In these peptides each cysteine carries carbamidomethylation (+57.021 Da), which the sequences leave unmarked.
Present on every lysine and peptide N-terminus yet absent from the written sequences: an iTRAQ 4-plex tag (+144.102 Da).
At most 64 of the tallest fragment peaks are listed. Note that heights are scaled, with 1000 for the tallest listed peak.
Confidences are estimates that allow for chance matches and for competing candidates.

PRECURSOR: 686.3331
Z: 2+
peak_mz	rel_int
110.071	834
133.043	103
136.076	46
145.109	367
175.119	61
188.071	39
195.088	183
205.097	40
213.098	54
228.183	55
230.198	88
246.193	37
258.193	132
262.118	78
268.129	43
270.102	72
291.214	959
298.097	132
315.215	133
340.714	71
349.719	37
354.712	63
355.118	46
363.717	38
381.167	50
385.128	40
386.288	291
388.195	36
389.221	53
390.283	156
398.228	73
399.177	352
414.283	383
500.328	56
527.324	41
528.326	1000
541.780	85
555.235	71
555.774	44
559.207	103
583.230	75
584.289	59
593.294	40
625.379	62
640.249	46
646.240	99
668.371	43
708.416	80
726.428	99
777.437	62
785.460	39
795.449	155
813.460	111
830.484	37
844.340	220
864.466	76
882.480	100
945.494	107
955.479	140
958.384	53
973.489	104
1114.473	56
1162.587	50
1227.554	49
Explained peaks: 528.326 = b(4)+, 110.071 = immonium H, 414.283 = b(3)+, 145.109 = intact tag, 399.177 = y(3)+, 386.288 = a(3)+, 844.340 = y(7)+, 195.088 = HG internal, 795.449 = b(7)-H2O+, 955.479 = b(8)-H2O+, 315.215 = b(2)+, 258.193 = b(1)+, 298.097 = CH internal, 813.460 = b(7)+, 945.494 = a(8)+, 973.489 = b(8)+, 133.043 = immonium C(cam), 559.207 = y(4)+, 726.428 = b(6)+, 646.240 = y(5)+, 230.198 = a(1)+, 708.416 = b(6)-H2O+, 262.118 = y(2)+, 583.230 = PTSCH internal, 270.102 = CH-CO internal, 625.379 = b(5)+, 584.289 = b(10)++, 500.328 = a(4)+, 1114.473 = y(10)+, 958.384 = y(8)+, 381.167 = y(3)-H2O+, 640.249 = PTSCHG internal, 355.118 = CHG internal, 555.774 = b(9)++, 205.097 = y(1)+, 385.128 = SCH internal, 785.460 = a(7)+
Interpretation: LGVNPTSCHGW
Match probability: 99%
PTMs: only the fixed ones
Protein: L-lactate dehydrogenase C chain (Ldhc, P00342)
Residues: 178-188
Taxon: Mus musculus
Cleavage: one end was not made by the enzyme
Stretches of unproven order: none

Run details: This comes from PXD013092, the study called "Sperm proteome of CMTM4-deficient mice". Sample source (organism): Mus musculus. Sample details: material: sperm; itraq mix: Cmtm4 knockout and wild type. Digestion: trypsin. Acquisition was done on Q Exactive.